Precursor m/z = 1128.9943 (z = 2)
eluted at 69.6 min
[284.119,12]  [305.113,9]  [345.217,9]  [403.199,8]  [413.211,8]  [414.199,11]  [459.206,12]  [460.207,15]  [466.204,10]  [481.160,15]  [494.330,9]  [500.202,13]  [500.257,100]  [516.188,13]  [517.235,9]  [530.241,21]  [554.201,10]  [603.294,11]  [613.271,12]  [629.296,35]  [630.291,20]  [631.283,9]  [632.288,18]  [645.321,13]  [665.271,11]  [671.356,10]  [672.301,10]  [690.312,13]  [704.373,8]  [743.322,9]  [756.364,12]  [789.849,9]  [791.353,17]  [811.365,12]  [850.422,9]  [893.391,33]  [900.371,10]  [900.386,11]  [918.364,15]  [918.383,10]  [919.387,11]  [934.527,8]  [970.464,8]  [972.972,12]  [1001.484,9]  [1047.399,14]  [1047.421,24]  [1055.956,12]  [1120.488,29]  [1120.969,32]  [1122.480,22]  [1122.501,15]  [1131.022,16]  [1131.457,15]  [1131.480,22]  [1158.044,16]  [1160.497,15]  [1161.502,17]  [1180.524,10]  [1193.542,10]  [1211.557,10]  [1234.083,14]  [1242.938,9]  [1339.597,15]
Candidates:
1. EDTLATFDGFIEC[+57.0215]EEPNNR, confident
Elemental formula: C95H141N25O37S; Theoretical neutral mass: 2255.9641 Da; Explained intensity: 39%; Bond coverage: 10 of 18; Source protein: Phospholipid-transporting ATPase IC (ATP8B1, O43520); Species: Homo sapiens; Neutral mass: 2255.974 Da
Annotation:
[284.119,12](?)  [305.113,9](?)  [345.217,9](?)  [403.199,8](y3+)  [413.211,8](?)  [414.199,11](?)  [459.206,12](b4+)  [460.207,15](?)  [466.204,10](?)  [481.160,15](?)  [494.330,9](?)  [500.202,13](?)  [500.257,100](y4+)  [516.188,13](?)  [517.235,9](?)  [530.241,21](b5+)  [554.201,10](?)  [603.294,11](a6+)  [613.271,12](b6-H2O+)  [629.296,35](y5+)  [630.291,20](?)  [631.283,9](b6+)  [632.288,18](?)  [645.321,13](?)  [665.271,11](?)  [671.356,10](?)  [672.301,10](?)  [690.312,13](?)  [704.373,8](?)  [743.322,9](?)  [756.364,12](?)  [789.849,9](?)  [791.353,17](?)  [811.365,12](?)  [850.422,9](?)  [893.391,33](b8+)  [900.371,10](y7-H2O+)  [900.386,11](?)  [918.364,15](y7+)  [918.383,10](?)  [919.387,11](?)  [934.527,8](?)  [970.464,8](?)  [972.972,12](?)  [1001.484,9](?)  [1047.399,14](?)  [1047.421,24](y8+)  [1055.956,12](y18-NH3++)  [1120.488,29](parent-NH3++)  [1120.969,32](?)  [1122.480,22](?)  [1122.501,15](?)  [1131.022,16](?)  [1131.457,15](?)  [1131.480,22](?)  [1158.044,16](?)  [1160.497,15](y9+)  [1161.502,17](y9+ 13C)  [1180.524,10](?)  [1193.542,10](?)  [1211.557,10](?)  [1234.083,14](?)  [1242.938,9](?)  [1339.597,15](b12+)

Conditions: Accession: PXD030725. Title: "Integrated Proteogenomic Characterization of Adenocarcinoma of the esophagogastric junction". Organism: Homo sapiens. Conditions of this sample: material: esophagogastric junction tissue. Protease used: trypsin. What were the spectra measured on? autoflex.